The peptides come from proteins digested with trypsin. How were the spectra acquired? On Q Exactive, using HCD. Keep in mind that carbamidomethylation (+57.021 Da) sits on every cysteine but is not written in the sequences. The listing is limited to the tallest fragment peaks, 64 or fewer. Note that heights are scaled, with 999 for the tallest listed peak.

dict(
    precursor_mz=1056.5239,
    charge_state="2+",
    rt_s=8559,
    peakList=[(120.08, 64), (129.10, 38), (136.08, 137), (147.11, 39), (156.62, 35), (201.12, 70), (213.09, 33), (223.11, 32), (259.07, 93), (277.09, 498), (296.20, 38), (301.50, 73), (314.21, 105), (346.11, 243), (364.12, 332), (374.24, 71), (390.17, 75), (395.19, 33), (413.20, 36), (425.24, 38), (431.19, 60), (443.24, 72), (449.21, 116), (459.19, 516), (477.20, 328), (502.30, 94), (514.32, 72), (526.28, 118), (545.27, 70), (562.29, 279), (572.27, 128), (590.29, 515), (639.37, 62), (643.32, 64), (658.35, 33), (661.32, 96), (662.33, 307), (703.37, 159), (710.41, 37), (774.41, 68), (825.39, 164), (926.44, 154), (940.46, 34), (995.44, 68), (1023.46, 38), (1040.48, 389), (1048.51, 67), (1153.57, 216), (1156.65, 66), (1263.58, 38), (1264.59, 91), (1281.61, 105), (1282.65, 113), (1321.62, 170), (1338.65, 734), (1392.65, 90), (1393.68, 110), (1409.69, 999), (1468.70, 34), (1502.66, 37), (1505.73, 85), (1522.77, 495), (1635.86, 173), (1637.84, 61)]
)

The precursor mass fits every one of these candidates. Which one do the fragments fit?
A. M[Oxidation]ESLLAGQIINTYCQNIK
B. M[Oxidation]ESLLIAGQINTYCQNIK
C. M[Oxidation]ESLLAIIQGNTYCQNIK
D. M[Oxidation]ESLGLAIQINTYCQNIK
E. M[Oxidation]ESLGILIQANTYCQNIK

B, M[Oxidation]ESLLIAGQINTYCQNIK. How many b and y ions match? 15 for A, 18 for B, 16 for C, 13 for D and 11 for E.

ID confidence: secure
Ion assignments:
147.11  y1+
374.24  y3+
502.30  y4+
662.33  y5+
825.39  y6+
926.44  y7+
1040.48  y8+
1153.57  y9+
1338.65  y11+
1409.69  y12+
1522.77  y13+
1635.86  y14+
277.09  b2+
364.12  b3+
477.20  b4+
590.29  b5+
703.37  b6+
774.41  b7+
129.10  y1-H2O+
1023.46  y8-NH3+
1264.59  y10-NH3+
1321.62  y11-NH3+
661.32  y11-NH3++
1392.65  y12-NH3+
1505.73  y13-NH3+
213.09  b2-CH4SO+
259.07  b2-H2O+
346.11  b3-H2O+
413.20  b4-CH4SO+
459.19  b4-H2O+
526.28  b5-CH4SO+
572.27  b5-H2O+
639.37  b6-CH4SO+
710.41  b7-CH4SO+
449.21  a4+
562.29  a5+
201.12  internal-SL
296.20  internal-SLL-H2O
314.21  internal-SLL
136.08  imm(Y)